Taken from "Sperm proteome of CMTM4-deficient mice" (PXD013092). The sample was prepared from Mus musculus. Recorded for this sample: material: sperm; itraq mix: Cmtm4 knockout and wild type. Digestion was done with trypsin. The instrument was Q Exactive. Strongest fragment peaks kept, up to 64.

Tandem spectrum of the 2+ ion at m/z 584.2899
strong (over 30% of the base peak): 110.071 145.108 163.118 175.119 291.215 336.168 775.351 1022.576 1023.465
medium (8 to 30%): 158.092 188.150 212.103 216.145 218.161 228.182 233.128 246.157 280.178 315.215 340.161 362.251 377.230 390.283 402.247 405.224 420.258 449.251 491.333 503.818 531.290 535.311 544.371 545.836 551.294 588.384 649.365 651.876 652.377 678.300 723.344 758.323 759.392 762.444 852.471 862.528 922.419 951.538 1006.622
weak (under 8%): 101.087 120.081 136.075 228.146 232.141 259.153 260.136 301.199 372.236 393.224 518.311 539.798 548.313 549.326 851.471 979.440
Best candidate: [iTRAQ4plex]-TFPNQC[Carbamidomethyl]TR
Probability correct: 98%
Other contenders: none
PTMs: an iTRAQ 4-plex tag on the N-terminus and carbamidomethylation on C6 | Formula: C46[13C]3H78N15[15N]O15S | Explained intensity: 26% | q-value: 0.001 | Protein match: Serine protease inhibitor Kazal-type 10 (Spink10, Q8CAC8) | Location: 117-124 | Order not fixed by the main ion series: N4-T7
Assigned peaks:
775.351,y6
145.108,whole tag
175.119,y1
922.419,y7
246.157,b1
218.161,a1
758.323,y6-17
340.161,int(PNQ)
158.092,y1-17
678.300,y5
120.081,Imm-F
393.224,b2